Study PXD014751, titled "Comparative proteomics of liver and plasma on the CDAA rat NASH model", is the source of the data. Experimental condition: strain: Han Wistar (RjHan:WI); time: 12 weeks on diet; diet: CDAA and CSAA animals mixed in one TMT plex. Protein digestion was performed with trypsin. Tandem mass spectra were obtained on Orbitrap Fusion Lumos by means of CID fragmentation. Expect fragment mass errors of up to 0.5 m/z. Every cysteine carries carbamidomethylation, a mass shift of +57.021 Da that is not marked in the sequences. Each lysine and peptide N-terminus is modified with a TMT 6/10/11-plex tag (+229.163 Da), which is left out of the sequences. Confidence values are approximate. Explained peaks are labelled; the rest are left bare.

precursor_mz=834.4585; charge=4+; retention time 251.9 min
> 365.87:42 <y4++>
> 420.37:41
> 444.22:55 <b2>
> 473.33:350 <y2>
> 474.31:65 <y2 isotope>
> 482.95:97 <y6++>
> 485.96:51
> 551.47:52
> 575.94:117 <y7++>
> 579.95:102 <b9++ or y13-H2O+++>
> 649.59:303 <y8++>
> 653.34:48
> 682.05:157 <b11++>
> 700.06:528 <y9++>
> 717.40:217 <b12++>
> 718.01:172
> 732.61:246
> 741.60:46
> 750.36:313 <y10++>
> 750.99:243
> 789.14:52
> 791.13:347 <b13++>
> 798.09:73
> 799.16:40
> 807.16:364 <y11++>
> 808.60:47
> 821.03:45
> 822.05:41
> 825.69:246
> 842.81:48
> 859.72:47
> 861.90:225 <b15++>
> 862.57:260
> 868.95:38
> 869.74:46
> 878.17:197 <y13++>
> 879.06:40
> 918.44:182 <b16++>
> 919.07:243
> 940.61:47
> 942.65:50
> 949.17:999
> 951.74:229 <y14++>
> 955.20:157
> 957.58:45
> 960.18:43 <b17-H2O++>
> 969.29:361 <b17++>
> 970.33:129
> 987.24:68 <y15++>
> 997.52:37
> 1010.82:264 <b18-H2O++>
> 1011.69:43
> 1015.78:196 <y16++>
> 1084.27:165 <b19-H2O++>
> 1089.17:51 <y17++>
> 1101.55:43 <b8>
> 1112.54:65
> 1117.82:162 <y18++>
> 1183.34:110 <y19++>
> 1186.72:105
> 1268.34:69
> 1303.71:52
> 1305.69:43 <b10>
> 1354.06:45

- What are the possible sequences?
    TLPTNTLMGFGAFAALTTFWYATRPK, 99%